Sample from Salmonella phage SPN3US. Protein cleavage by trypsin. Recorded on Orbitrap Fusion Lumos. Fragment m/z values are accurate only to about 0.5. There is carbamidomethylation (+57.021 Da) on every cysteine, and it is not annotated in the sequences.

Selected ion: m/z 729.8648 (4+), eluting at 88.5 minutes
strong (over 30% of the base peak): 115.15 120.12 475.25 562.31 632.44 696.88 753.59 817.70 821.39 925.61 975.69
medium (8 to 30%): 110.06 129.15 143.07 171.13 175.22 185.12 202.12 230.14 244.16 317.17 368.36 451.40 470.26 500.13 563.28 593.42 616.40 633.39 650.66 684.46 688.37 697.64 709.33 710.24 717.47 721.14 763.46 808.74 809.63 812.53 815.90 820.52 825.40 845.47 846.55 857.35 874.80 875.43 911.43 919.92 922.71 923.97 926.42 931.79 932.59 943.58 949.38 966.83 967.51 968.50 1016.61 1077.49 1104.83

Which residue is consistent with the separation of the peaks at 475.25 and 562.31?
That is a gap of 87.06, so it matches serine (S) (residue mass 87.03).

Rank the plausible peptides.
AASLLHGLGFSNDQLERPVSDFSGGWR - 0.99

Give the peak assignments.
immonium H = 110.06 | a2 = 115.15 | immonium F = 120.12 | b2 = 143.07 | y1 = 175.22 | a3 = 202.12 | b3 = 230.14 | y4 = 475.25 | y5 = 562.31 | y5 iso1 = 563.28 | b6 = 593.42 | y11^2 or b7-18 = 632.44 | y12^2 = 696.88 | y6 = 709.33 | y6 iso1 = 710.24 | y13^2 = 753.59 | b8 = 763.46 | y14^2 = 817.70 | b9 = 820.52 | y22^3 = 821.39 | y15^2 = 874.80 | y8 = 911.43 | y25^3 = 925.61 | b10 = 967.51 | b10 iso1 = 968.50 | y17^2 = 975.69 | y19^2 = 1077.49 | b21^2 = 1104.83

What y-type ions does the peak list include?
y1, y4, y5, y6, y8, y12, y13, y14, y15, y17, y19, y22 and y25.